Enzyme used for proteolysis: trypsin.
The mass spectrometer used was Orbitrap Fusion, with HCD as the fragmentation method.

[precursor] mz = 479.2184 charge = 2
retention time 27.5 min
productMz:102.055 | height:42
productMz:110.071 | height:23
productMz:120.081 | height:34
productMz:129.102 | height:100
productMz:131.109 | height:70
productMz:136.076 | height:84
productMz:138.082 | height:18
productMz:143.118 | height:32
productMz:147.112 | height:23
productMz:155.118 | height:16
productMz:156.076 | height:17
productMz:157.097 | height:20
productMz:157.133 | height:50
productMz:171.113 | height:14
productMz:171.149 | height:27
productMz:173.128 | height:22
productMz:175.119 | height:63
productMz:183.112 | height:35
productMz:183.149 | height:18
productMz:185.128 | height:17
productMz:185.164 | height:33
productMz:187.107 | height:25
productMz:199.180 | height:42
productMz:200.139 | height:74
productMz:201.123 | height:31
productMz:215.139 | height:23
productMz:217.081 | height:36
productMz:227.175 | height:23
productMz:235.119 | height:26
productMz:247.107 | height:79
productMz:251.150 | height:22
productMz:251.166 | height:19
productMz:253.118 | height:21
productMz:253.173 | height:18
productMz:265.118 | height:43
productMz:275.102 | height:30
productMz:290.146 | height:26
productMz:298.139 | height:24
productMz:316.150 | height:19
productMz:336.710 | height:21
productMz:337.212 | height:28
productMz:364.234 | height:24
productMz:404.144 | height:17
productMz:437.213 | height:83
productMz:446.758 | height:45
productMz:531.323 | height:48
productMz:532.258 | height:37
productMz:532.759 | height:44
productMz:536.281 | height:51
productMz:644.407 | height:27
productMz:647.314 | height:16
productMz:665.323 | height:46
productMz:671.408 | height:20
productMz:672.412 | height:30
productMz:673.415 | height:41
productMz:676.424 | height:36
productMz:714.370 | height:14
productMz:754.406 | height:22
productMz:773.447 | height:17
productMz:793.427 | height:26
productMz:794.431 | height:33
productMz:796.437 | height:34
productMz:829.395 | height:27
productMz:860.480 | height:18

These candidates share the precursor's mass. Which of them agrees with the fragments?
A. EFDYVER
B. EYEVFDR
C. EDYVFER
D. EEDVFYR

The answer is B. Matched b and y ions by option: 1 for A, 5 for B, 1 for C and 1 for D.

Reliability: confident, 99%
Assignments: 175.119 y1+, 290.146 y2+, 437.213 y3+, 536.281 y4+, 665.323 y5+, 647.314 y5-H2O+, 275.102 b2-H2O+, 404.144 b3-H2O+, 102.055 a1+, 265.118 a2+, 120.081 immonium F, 136.076 immonium Y